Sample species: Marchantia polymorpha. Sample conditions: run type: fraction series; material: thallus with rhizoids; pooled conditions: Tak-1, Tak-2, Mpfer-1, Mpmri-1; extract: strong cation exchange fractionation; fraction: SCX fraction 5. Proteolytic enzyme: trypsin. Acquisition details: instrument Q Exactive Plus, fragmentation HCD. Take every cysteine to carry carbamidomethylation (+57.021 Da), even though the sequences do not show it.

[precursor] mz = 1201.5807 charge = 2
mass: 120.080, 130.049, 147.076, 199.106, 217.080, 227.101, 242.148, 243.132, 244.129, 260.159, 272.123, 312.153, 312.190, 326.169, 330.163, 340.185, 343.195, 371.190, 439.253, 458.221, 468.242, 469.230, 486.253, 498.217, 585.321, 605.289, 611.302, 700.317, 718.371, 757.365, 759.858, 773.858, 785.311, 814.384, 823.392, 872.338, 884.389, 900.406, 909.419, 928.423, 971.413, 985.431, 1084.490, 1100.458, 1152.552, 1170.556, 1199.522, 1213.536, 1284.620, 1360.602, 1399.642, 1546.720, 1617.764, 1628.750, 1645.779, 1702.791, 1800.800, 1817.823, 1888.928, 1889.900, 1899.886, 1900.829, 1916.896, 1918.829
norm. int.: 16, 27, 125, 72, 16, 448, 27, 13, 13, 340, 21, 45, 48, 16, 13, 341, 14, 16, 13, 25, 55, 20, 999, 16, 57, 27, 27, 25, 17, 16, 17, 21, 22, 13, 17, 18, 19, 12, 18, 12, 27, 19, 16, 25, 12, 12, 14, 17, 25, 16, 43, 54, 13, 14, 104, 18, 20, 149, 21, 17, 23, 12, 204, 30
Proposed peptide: DTLQFLDLSHNDFVGDVPEIQ
Confidence: firm, 99%
Monoisotopic mass: 2401.1438 Da | Precursor error: +1.3 ppm | Matched intensity: 89% | Bonds covered: 14 of 20 | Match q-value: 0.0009 | Measured neutral mass: 2401.147 Da | Termini: one end was not made by the enzyme
Ion assignments: 486.253: y_4 | 227.101: int PE | 340.185: int PEI | 260.159: y_2 | 1916.896: b_17 | 1817.823: b_16 | 147.076: y_1 | 1645.779: b_14 | 199.106: int PE-CO | 585.321: y_5 | 468.242: y_4-H2O | 1546.720: b_13 | 312.153: b_3-H2O | 1399.642: b_12 | 130.049: y_1-NH3 | 242.148: y_2-H2O | 605.289: b_5 | 1284.620: b_11 | 700.317: b_12^2 | 458.221: b_4 | 773.858: b_13^2 | 272.123: int VGD | 469.230: y_4-NH3 | 1800.800: b_16-NH3 | 1702.791: b_15 | 909.419: b_16^2 | 823.392: b_14^2 | 718.371: b_6 | 326.169: int VPE | 757.365: y_7 | 217.080: b_2 | 371.190: y_3-H2O | 120.080: Imm-F | 1628.750: b_14-NH3 | 343.195: int TLQ | 439.253: int VPEI | 814.384: b_14-H2O^2 | 243.132: y_2-NH3 | 330.163: b_3 | 900.406: b_16-H2O^2 | 1152.552: b_10-H2O